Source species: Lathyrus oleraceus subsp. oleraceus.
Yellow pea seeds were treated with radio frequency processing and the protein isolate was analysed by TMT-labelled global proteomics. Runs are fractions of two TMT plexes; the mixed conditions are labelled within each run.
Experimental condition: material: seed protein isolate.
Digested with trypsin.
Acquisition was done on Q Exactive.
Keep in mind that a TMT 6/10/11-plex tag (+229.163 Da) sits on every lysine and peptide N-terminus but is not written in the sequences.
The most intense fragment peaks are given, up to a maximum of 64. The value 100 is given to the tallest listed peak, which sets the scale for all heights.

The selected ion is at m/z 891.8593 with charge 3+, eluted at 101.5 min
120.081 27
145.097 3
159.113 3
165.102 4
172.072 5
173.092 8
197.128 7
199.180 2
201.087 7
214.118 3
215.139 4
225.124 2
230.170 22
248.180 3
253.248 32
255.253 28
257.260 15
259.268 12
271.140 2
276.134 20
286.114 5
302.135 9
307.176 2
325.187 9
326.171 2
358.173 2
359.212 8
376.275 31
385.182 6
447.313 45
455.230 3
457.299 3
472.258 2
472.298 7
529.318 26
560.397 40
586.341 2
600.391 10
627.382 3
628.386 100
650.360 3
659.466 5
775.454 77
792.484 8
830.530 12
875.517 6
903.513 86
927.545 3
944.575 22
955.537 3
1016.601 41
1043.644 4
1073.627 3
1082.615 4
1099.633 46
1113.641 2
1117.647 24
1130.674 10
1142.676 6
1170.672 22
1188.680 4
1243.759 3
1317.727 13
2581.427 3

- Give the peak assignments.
  m/z 376.275: y1 +K
m/z 447.313: y2 +A
m/z 560.397: y3 +I
m/z 659.466: y4 +V
m/z 830.530: y6 +GN
m/z 944.575: y7 +N
m/z 1043.644: y8 +V
m/z 1130.674: y9 +S
m/z 1243.759: y10 +L
m/z 359.212: b1 +E
m/z 472.298: b2 +L
m/z 529.318: b3 +G
m/z 628.386: b4 +V
m/z 775.454: b5 +F
m/z 903.513: b6 +Q
m/z 1016.601: b7 +L
m/z 1117.647: b8 +T
m/z 1188.680: b9 +A
m/z 1317.727: b10 +E
m/z 927.545: y7-NH3
m/z 1113.641: y9-NH3
m/z 1099.633: b8-H2O
m/z 1170.672: b9-H2O
m/z 600.391: a4
m/z 875.517: a6
m/z 145.097: int. TA-CO
m/z 172.072: int. NG
m/z 173.092: int. TA
m/z 197.128: int. LT-H2O
m/z 201.087: int. AE
m/z 214.118: int. VN
m/z 215.139: int. LT
m/z 271.140: int. VNG
m/z 276.134: int. FQ
m/z 286.114: int. NGN
m/z 302.135: int. TAE
m/z 358.173: int. SVNG
m/z 385.182: int. VNGN
m/z 120.081: imm F
m/z 230.170: whole tag

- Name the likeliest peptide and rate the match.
  ELGVFQLTAELLSVNGNVIAK (near certain)

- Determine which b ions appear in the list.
  b1, b2, b3, b4, b5, b6, b7, b8, b9 and b10.

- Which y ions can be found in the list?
  y1, y2, y3, y4, y6, y7, y8, y9 and y10.

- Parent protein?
  Seipin-1 (KIW84_033424, A0A9D4XY14, Pisum sativum), residues 191 to 211.

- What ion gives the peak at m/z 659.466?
  Assignment for m/z 659.466: y4, i.e. the last 4 residues (VIAK), charge 1+.